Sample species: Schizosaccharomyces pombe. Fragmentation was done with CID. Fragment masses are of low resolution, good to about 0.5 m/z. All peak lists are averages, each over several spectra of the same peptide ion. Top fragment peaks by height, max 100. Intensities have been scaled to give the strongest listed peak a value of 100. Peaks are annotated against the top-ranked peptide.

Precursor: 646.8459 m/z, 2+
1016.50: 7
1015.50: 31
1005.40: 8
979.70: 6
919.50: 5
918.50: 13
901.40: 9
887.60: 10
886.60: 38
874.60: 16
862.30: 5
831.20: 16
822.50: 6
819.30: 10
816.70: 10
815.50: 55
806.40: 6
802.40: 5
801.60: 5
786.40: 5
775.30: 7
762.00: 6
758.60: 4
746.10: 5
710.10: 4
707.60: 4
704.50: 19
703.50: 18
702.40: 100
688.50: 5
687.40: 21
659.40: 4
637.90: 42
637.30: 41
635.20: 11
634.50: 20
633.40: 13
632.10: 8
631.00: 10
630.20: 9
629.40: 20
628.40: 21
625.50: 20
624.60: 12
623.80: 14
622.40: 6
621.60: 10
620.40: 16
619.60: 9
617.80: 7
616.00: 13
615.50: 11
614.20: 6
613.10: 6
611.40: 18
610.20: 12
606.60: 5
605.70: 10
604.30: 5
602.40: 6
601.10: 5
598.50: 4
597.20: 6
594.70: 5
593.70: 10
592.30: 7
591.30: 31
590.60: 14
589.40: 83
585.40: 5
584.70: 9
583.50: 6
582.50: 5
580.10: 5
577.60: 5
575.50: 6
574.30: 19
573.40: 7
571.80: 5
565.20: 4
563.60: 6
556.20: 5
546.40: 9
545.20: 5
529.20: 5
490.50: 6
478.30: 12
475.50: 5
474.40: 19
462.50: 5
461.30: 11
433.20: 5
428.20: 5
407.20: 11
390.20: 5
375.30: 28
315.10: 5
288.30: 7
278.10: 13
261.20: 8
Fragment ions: 288.30 y2, 375.30 y3, 474.40 y4, 589.40 y5, 702.40 y6, 815.50 y7, 886.60 y8, 1015.50 y9, 278.10 b2, 407.20 b3, 478.30 b4, 591.30 b5, 704.50 b6, 819.30 b7, 918.50 b8, 1005.40 b9, 261.20 b2-NH3, 390.20 b3-NH3, 461.30 b4-NH3, 573.40 b5-H2O, 574.30 b5-NH3, 687.40 b6-NH3, 901.40 b8-NH3, 637.90 precursor-H2O²⁺, 475.50 y4 13C, 590.60 y5 13C, 592.30 b5 13C, 688.50 b6-NH3 13C, 703.50 y6 13C, 887.60 y8 13C, 919.50 b8 13C, 1016.50 y9 13C
Possible sequences:
- YNEALIDVSLR	0.99
Explained intensity: 53%
Backbone bonds with an ion: 8 of 10
Protein: Probable lysophospholipase 2 (plb2, Q9UTH5)
Location: 345-355
Protein's organism: Schizosaccharomyces pombe